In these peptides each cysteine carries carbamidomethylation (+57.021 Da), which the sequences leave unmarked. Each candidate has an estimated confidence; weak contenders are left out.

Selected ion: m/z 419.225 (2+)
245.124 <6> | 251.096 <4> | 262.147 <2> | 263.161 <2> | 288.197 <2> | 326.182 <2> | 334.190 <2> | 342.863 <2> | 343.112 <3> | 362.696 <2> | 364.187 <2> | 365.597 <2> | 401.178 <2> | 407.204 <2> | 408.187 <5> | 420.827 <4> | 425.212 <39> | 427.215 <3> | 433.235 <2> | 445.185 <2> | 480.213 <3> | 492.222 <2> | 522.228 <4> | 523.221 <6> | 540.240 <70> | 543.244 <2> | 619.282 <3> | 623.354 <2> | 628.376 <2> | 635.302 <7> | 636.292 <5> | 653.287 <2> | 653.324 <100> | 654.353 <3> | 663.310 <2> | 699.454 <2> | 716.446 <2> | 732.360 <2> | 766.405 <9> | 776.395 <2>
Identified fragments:
| m/z | ion |
|---|---|
| 262.147 | y2+ |
| 425.212 | y3+ |
| 540.240 | y4+ |
| 653.324 | y5+ |
| 766.405 | y6+ |
| 245.124 | y2-NH3+ |
| 407.204 | y3-H2O+ |
| 408.187 | y3-NH3+ |
| 522.228 | y4-H2O+ |
| 636.292 | y5-NH3+ |
Best hit: ALLDYSR
Certainty: high, 99%
Monoisotopic mass: 836.4392 Da | Intensity explained: 76% | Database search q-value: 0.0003 | Precursor neutral mass: 836.435 Da | Order not fixed by the main ion series: S6-R7

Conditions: The biological source of the sample is Caulobacter vibrioides NA1000. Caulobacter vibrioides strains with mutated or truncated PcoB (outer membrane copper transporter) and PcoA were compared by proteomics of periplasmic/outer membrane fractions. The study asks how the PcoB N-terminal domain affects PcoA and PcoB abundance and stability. Cleaved with trypsin. Mass spectrometer: timsTOF Pro.